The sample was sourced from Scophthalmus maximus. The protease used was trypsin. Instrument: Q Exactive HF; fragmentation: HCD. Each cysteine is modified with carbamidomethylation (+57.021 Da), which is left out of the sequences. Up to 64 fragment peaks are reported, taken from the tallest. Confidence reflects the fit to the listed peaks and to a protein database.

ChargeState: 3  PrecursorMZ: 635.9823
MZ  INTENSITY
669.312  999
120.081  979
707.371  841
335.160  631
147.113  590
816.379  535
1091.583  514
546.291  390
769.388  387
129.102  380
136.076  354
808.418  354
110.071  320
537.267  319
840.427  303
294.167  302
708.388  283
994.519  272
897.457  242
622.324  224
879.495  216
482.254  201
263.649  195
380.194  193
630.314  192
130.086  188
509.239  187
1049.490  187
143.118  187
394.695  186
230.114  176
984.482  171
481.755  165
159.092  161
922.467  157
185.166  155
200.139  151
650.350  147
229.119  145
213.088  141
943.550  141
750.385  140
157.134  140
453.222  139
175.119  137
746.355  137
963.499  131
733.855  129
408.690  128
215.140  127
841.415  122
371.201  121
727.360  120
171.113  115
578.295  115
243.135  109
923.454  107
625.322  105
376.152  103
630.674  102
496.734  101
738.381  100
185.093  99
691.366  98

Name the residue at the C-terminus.
Lysine, K.

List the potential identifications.
LEHELFAGSNTGINFEK (very high)

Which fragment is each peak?
110.071 → Imm-H
120.081 → Imm-F
129.102 → y1-18
130.086 → y1-17
143.118 → int GI-28
147.113 → y1
171.113 → int GI
215.140 → a2
243.135 → b2
380.194 → b3
453.222 → y8-17^2
496.734 → y9-17^2
509.239 → b4
537.267 → y4
622.324 → b5
630.314 → parent-17^3
650.350 → y5
707.371 → y6
733.855 → b14-17^2
769.388 → b6
808.418 → y7
840.427 → b7
897.457 → b8
922.467 → y8
984.482 → b9
1049.490 → y10-17

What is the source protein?
Sodium/myo-inositol cotransporter (F2P81_009435, A0A6A4T760), residues 982 to 998; the same sequence is also encoded elsewhere (other genes: 2).

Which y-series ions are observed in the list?
y1, y4, y5, y6, y7 and y8.